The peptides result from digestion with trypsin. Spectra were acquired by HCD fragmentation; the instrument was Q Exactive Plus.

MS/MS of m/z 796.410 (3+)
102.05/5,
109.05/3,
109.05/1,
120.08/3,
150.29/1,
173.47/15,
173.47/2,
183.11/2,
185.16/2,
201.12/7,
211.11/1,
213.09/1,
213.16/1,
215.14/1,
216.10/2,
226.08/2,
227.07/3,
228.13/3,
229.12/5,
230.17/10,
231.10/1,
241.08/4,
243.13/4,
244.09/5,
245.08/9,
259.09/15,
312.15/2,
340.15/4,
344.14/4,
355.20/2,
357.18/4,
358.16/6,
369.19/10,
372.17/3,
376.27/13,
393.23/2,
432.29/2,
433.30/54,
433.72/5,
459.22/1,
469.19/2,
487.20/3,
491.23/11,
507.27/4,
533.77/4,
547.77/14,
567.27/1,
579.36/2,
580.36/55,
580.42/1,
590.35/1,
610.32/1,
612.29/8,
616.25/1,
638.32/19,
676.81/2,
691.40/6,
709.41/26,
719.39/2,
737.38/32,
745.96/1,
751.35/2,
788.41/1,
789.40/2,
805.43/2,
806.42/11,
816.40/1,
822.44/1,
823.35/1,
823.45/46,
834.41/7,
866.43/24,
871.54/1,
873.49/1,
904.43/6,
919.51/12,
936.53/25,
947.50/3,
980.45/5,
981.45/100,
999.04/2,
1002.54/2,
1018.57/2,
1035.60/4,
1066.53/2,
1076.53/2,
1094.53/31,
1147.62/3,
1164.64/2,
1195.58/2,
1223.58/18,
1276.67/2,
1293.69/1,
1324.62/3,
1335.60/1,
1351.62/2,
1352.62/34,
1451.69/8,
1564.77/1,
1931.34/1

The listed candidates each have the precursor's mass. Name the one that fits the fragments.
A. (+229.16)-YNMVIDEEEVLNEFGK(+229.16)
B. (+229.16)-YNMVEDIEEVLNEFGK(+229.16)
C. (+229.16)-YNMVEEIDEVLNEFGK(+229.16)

Option B. How many b and y ions does each candidate match? 18 for A, 20 for B and 17 for C.

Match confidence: 0.99
Peaks accounted for: imm E 102.05 | imm F 120.08 | internal-VL-CO 185.16 | internal-VE-CO 201.12 | internal-VE-H2O 211.11 | internal-VL 213.16 | internal-IE-CO 215.14 | internal-NE-CO 216.10 | internal-NE-H2O 226.08 | internal-ED-H2O 227.07 | internal-LN 228.13 | internal-VE 229.12 | whole tag 230.17 | internal-EE-CO 231.10 | internal-EE-H2O 241.08 | internal-IE 243.13 | internal-NE 244.09 | internal-ED 245.08 | internal-EE 259.09 | internal-EDI-H2O 340.15 | internal-VED 344.14 | internal-LNE 357.18 | internal-EDI 358.16 | internal-IEE 372.17 | y1 376.27 | b1 393.23 | y2 433.30 | internal-EDIE 487.20 | b2 507.27 | y3 580.36 | a3 610.32 | b3 638.32 | y4-H2O 691.40 | y4 709.41 | b4 737.38 | y5-H2O 805.43 | y5-NH3 806.42 | y5 823.45 | b5 866.43 | y6-NH3 919.51 | y6 936.53 | b6 981.45 | y7-NH3 1018.57 | y7 1035.60 | a7 1066.53 | b7-H2O 1076.53 | b7 1094.53 | y8-NH3 1147.62 | y8 1164.64 | a8 1195.58 | b8 1223.58 | y9-NH3 1276.67 | y9 1293.69 | a9 1324.62 | b9-NH3 1335.60 | b9 1352.62 | b10 1451.69 | b11 1564.77